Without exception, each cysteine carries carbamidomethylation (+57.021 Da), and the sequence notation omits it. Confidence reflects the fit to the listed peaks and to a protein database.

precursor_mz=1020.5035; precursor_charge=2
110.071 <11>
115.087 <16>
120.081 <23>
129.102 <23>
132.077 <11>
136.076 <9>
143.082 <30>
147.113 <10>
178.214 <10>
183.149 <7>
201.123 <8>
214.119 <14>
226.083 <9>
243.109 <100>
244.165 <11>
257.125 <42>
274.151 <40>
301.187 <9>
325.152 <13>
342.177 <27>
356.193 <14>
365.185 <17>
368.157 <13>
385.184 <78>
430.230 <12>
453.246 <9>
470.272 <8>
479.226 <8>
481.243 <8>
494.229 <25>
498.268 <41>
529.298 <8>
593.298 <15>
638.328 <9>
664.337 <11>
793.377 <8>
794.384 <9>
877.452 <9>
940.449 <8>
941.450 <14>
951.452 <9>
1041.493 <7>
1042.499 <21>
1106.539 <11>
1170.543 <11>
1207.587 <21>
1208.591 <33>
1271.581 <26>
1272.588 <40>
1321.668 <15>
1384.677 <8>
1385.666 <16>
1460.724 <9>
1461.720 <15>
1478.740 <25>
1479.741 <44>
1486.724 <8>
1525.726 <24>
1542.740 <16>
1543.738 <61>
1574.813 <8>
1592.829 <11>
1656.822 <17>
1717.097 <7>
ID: [Acetyl]-VN[Deamidated]QIGTLTETFEAVEM[Oxidation]AK
Confidence in the match: probable, 90%
Other possibilities: -
Mass error: +7.6 ppm
Backbone bonds with an ion: 12 of 17
Order not fixed by the main ion series: V1-I4, G5-T6, M16-A17
Annotated peaks: 1479.741 y14-64+i | 1271.581 y11 | 1478.740 y14-64 | 494.229 y4 | 1525.726 y14-17 | 120.081 imm F | 129.102 y1-18 | 1207.587 y11-64 | 365.185 y3 | 1542.740 y14 | 593.298 y5 | 941.450 y17-17^2 | 430.230 y4-64 | 1170.543 y10 | 664.337 y6 | 1106.539 y10-64 | 147.113 y1 | 301.187 y3-64 | 201.123 y2-17 | 529.298 y5-64 | 1384.677 y12 | 793.377 y7 | 940.449 y8 | 1041.493 y9

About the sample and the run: The sample comes from Borreliella burgdorferi. Recorded for this sample: run type: fraction series; strain: B31-5A4; extract: total proteome, high pH reversed-phase fractionation; fraction: fraction 14.